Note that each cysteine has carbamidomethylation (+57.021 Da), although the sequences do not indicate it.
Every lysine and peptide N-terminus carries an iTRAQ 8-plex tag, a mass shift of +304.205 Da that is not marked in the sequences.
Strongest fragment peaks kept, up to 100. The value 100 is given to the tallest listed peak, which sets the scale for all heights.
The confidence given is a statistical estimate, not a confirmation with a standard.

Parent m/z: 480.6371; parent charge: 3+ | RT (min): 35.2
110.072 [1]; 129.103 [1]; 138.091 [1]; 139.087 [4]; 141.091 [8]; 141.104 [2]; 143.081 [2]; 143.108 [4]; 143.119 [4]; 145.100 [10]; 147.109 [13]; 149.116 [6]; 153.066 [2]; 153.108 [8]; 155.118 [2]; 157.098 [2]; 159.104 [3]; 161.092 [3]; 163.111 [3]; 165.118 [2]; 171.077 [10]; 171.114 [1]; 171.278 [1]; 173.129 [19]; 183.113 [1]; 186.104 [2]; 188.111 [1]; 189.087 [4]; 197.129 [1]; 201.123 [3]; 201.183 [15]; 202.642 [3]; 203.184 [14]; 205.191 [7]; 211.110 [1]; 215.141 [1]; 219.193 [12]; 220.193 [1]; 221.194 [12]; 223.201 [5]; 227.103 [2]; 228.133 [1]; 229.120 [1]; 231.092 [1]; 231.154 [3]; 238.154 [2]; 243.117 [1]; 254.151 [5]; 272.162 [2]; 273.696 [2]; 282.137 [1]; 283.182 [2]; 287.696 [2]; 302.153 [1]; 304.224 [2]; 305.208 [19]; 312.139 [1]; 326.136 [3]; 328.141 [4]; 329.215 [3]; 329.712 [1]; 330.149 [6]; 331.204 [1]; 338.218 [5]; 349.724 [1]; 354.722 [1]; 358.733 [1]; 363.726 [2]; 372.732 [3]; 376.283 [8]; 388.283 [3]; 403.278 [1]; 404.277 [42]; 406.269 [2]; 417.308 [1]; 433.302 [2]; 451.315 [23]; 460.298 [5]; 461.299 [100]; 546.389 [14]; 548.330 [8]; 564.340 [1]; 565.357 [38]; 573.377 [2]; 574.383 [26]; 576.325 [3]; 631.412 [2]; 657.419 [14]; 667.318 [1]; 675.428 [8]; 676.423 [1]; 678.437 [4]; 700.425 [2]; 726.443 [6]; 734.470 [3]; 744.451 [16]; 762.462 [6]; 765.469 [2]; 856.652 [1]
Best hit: VGITSINK [almost certain, 99%]
Modified residues: only the fixed ones
Elemental formula: C50[13C]14H114N16[15N]2O18
Cleavages seen: 7 of 7
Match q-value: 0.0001
Precursor neutral mass: 1438.889 Da
Stretches of unproven order: none
Peak assignments: 451.315 is y1 | 565.357 is y2 | 283.182 is y2++ | 678.437 is y3 | 765.469 is y4 | 404.277 is b1 | 461.299 is b2 | 574.383 is b3 | 675.428 is b4 | 762.462 is b5 | 548.330 is y2-NH3 | 657.419 is b4-H2O | 744.451 is b5-H2O | 376.283 is a1 | 433.302 is a2 | 546.389 is a3 | 161.092 is int(TS-CO) | 171.077 is int(TS-H2O) | 173.129 is int(SI-CO) | 183.113 is int(SI-H2O) | 189.087 is int(TS) | 201.123 is int(SI) | 228.133 is int(IN) | 305.208 is whole tag

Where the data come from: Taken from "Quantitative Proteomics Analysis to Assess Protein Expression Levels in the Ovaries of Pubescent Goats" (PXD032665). Sample organism: Capra hircus. Conditions of this sample: strain: Anhui white goat; material: ovary; itraq mix: prepubertal and pubertal ovaries. The digest was prepared with trypsin. The spectra were recorded on Q Exactive HF.